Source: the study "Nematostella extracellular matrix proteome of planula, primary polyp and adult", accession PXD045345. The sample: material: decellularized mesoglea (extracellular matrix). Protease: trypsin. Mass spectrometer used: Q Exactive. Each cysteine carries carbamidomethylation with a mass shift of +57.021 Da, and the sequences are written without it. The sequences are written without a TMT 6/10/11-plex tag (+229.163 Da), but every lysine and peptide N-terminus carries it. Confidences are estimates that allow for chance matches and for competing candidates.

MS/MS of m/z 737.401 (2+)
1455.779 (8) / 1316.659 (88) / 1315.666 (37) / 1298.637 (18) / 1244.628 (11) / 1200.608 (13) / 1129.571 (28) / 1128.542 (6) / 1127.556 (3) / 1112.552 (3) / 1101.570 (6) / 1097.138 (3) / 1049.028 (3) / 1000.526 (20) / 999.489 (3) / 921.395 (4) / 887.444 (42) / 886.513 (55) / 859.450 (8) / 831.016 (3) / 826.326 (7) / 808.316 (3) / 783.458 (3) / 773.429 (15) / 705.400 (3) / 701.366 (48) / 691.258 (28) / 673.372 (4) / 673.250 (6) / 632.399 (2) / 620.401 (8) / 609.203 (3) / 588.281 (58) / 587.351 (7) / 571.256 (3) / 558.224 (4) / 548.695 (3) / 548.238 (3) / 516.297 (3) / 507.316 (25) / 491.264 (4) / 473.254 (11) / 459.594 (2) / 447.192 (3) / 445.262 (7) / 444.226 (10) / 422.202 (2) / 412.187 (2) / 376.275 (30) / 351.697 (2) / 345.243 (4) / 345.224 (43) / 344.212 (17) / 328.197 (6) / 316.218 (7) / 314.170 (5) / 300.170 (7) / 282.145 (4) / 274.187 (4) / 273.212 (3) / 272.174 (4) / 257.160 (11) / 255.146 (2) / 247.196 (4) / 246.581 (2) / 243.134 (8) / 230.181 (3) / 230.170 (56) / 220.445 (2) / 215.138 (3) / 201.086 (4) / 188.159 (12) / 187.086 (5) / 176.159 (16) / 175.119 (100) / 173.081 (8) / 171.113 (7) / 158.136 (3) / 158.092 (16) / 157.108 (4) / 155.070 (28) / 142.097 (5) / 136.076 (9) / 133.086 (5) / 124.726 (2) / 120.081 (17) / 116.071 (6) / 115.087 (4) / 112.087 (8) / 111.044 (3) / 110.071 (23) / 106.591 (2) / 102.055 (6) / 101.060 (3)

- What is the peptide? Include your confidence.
  NEDIWLEAVR [near certain]

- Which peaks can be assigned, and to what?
  102.06: Imm-E
112.09: Imm-R-17
157.11: y1-18
158.09: y1-17
171.11: internal AV
175.12: y1
201.09: internal EA
215.14: internal LE-28
230.17: tag ion
243.13: internal LE
257.16: y2-17
272.17: internal IW-28
274.19: y2
300.17: internal IW
314.17: internal LEA
316.22: a1
328.20: y3-17
344.21: b1
345.22: y3
445.26: a2
473.25: b2
571.26: b3-17
587.35: y5
588.28: b3
673.37: a4
701.37: b4
773.43: y6
859.45: a5
886.51: y7
887.44: b5
1000.53: b6
1101.57: a7
1112.55: b7-17
1129.57: b7
1200.61: b8

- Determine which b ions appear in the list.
  b1, b2, b3, b4, b5, b6, b7 and b8.

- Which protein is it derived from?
  Pre-mRNA-processing factor 6 (NEMVEDRAFT_v1g130381, A7SSX5), residues 334 to 343 (not unique: other genes encoding it, 1).